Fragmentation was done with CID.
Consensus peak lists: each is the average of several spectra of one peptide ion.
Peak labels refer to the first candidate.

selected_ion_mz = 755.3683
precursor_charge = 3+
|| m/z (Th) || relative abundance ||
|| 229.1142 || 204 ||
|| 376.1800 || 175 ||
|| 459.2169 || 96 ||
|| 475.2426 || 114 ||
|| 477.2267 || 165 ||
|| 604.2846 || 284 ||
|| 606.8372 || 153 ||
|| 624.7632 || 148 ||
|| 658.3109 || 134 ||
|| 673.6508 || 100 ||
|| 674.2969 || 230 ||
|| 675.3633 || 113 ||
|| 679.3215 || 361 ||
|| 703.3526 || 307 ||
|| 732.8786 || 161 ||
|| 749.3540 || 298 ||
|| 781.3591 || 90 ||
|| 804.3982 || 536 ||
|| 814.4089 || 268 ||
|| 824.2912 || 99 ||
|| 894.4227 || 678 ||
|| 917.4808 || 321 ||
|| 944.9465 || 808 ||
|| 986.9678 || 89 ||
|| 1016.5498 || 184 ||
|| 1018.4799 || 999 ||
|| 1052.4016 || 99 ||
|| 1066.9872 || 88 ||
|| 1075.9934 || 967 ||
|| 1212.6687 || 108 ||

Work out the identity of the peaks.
[(475.2426, "y4"), (604.2846, "y5"), (703.3526, "y6"), (804.3982, "y7"), (917.4808, "y8"), (1016.5498, "y9"), (1212.6687, "y11"), (606.8372, "y11^2"), (675.3633, "y12^2"), (732.8786, "y13^2"), (814.4089, "y14^2"), (894.4227, "y15^2"), (944.9465, "y16^2"), (1018.4799, "y17^2"), (679.3215, "y17^3"), (1075.9934, "y18^2"), (229.1142, "b2"), (376.1800, "b3"), (477.2267, "b4"), (1052.4016, "b8"), (624.7632, "b10^2"), (674.2969, "b11^2"), (781.3591, "b13^2"), (1066.9872, "y18-18^2"), (459.2169, "b4-18"), (749.3540, "precursor-18^3")]

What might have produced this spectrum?
1. IDFTC[Carbamidomethyl]YDHPVVLTVEEQAK, probability 0.99